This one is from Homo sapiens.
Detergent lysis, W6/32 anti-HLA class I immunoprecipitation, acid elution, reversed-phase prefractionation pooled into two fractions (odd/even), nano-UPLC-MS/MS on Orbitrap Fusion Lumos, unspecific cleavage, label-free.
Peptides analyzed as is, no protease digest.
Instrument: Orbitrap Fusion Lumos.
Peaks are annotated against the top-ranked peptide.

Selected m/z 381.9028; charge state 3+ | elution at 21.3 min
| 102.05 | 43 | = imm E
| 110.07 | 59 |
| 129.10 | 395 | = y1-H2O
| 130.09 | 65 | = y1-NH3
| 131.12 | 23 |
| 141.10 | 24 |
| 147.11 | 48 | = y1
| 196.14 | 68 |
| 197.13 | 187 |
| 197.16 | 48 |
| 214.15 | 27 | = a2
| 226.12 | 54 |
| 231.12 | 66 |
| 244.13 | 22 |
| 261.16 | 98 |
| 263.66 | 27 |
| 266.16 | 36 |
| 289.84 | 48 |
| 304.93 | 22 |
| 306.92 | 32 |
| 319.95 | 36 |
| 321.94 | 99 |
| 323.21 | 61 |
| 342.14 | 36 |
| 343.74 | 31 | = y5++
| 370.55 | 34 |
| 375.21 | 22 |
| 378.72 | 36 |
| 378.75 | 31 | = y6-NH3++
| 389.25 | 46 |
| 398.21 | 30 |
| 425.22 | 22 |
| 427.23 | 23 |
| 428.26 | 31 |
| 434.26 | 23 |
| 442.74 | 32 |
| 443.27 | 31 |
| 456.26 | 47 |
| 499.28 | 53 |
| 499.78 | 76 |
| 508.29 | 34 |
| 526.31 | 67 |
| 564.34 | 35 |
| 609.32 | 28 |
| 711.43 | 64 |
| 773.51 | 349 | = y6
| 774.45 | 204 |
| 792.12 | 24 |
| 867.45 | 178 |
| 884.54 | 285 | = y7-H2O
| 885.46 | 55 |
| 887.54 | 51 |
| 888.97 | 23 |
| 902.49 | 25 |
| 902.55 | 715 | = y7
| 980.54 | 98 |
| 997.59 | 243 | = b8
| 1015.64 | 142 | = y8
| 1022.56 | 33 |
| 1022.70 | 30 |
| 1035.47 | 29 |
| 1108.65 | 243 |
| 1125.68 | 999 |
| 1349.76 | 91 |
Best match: QLESKVRRK
Assignment confidence: near certain, 99%
Other contenders: nothing close
Molecular formula: C48H90N18O14
Calculated monoisotopic mass: 1142.6884 Da
Explained intensity: 38%
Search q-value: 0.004
Protein's organism: Homo sapiens
Precursor neutral mass: 1142.687 Da
Residues whose order the peaks leave open: K5-R8